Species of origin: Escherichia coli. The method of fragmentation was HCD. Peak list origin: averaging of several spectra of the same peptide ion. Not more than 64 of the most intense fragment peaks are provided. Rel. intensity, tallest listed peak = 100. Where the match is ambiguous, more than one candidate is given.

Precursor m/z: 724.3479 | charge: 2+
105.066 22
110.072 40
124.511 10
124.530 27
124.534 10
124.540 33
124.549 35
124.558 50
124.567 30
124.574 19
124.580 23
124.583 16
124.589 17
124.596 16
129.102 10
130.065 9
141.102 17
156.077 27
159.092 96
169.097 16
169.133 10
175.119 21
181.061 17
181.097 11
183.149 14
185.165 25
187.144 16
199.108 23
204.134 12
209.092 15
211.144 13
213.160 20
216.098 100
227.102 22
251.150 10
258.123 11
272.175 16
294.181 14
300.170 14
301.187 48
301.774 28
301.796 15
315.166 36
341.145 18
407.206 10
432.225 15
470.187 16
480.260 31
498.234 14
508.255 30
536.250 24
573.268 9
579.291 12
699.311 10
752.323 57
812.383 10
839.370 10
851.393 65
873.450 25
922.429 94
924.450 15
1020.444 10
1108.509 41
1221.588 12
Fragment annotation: 175.12 is y1 +R | 407.21 is y3 +TM | 536.25 is y4 +E | 752.32 is y6 +TD | 851.39 is y7 +V | 922.43 is y8 +A | 1108.51 is y9 +W | 1221.59 is y10 +L | 227.10 is b2 +EP | 209.09 is b2-H2O | 508.26 is b4-H2O | 579.29 is b5-H2O | 199.11 is a2 | 159.09 is W immonium
Likeliest peptide: EPLWAVTDETMR
Confidence: almost certain, 99%
Other contenders: nothing close
Molecular formula: C63H98N16O21S; Monoisotopic mass: 1446.6813 Da; Explained intensity: 34%; Bonds covered: 8 of 11; Source protein: Probable site-specific recombinase (intM, P56979); Organism: Escherichia coli; Residues whose order the peaks leave open: E1-P2, T7-D8, T10-M11